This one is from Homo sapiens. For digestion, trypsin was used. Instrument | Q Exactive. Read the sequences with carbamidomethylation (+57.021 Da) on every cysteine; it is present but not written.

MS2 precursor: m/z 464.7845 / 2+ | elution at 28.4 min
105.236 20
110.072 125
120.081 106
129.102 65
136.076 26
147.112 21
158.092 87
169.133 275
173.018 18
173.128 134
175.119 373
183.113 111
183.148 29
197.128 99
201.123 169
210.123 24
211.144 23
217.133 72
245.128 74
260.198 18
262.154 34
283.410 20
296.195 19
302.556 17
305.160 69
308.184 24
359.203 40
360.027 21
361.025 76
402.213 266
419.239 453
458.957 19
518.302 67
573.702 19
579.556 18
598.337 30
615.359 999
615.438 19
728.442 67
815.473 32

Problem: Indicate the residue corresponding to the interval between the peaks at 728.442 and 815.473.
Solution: The gap is 87.031, which matches serine (S), residue mass 87.032.

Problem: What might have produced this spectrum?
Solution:
1. LSIPVPFR: very high, 99%

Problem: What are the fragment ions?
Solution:
  120.08 imm F
  158.09 y1-NH3
  169.13 internal-PV-CO
  173.13 a2
  175.12 y1
  183.11 b2-H2O
  183.15 internal-IP-CO
  197.13 internal-PV
  201.12 b2
  211.14 internal-IP
  217.13 internal-PF-CO
  245.13 internal-PF
  296.20 b3-H2O
  305.16 y2-NH3
  308.18 y5^2+
  402.21 y3-NH3
  419.24 y3
  518.30 y4
  598.34 y5-NH3
  615.36 y5
  728.44 y6
  815.47 y7

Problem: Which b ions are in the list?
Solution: b2.

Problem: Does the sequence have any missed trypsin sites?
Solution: No, none.

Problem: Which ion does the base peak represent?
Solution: The peak at m/z 615.359 belongs to y5, i.e. the last 5 residues (PVPFR), charge 1+.

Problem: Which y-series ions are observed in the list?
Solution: y1, y3, y4, y5, y6 and y7.